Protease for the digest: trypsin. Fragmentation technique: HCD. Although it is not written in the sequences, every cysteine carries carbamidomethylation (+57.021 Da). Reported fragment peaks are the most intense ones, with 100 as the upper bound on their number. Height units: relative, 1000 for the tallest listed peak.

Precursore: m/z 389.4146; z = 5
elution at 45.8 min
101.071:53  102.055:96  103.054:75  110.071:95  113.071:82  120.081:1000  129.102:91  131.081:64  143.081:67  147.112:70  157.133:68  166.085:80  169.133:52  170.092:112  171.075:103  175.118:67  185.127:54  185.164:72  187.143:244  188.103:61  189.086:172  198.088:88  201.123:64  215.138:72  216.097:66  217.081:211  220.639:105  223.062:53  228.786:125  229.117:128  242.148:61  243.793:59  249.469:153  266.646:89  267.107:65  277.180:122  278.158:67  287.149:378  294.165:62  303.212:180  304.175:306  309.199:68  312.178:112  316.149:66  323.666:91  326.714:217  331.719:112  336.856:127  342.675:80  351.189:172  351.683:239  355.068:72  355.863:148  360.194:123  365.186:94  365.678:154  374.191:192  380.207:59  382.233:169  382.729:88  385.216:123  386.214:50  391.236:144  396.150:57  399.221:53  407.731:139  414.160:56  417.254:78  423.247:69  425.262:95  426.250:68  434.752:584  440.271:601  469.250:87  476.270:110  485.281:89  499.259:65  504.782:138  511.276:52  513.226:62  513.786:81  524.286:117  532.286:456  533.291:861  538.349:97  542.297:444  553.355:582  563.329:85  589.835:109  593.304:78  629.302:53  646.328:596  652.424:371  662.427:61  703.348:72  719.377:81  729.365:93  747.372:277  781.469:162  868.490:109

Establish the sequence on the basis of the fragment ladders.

The uncharged mass of the precursor at m/z 389.4146 (5+) is 1942.037 Da.

y ions read from the C-terminal end; the starting point is water plus a proton (19.018):
y1 147.112: +128.094 = K
y2 303.212: +156.100 = R
y3 440.271: +137.059 = H
y4 553.355: +113.084 = L/I
y5 652.424: +99.069 = V
y6 781.469: +129.045 = E
y7 868.490: +87.021 = S
Gap from the last y ion to MH+: 1074.55 = an unassigned stretch

From a start of one proton (1.007), the b ions read from the N-terminal end:
b2 304.175: +303.168 = a gap consistent with F + R
b3 417.254: +113.079 = L/I
b4 532.286: +115.032 = D
b5 646.328: +114.042 = N
b6 747.372: +101.044 = T

Between the cleavages of b 747.372 and y 868.490, by the precursor mass: 328.19 = an unassigned stretch

What the steps support is {303.168}LDNT{328.19}SEVLHRK; they leave the rest open. Each L may be isoleucine.

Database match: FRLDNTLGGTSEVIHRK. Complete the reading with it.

- FR: calculated 303.170, observed 303.168
- LGGT: calculated 328.175, observed 328.19
Whole peptide: calculated 1942.038 Da, measured 1942.037.

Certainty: firm
Assignments:
immonium F	120.08
y10-H2O++	533.29
y3	440.27
b5	646.33
y7++	434.75
y4	553.36
b4	532.29
y10++	542.30
b2-NH3	287.15
y5	652.42
b2	304.18
b6	747.37
TL-CO internal	187.14
y5++	326.71
SE internal	217.08
b6++	374.19
y2	303.21
TS internal	189.09
y6-H2O++	382.23
y6	781.47
b6-NH3++	365.68
y6++	391.24
y9-H2O++	504.78
LD internal	229.12
RLD internal	385.22
y4++	277.18
y8-H2O++	476.27
y11-H2O++	589.84
y7	868.49
y3++	220.64
TS-H2O internal	171.08
immonium E	102.06
immonium H	110.07
b6-H2O++	365.19
b6-H2O	729.37
y1-H2O	129.10
b5++	323.67
b4++	266.65
NT-H2O internal	198.09
a6	719.38
y9++	513.79
b3	417.25
TL internal	215.14
y1	147.11
y3-NH3	423.25
NT internal	216.10
SEV internal	316.15
RLDN internal	499.26
LD-CO internal	201.12
HR internal	294.17
NT-CO internal	188.10
b5-NH3	629.30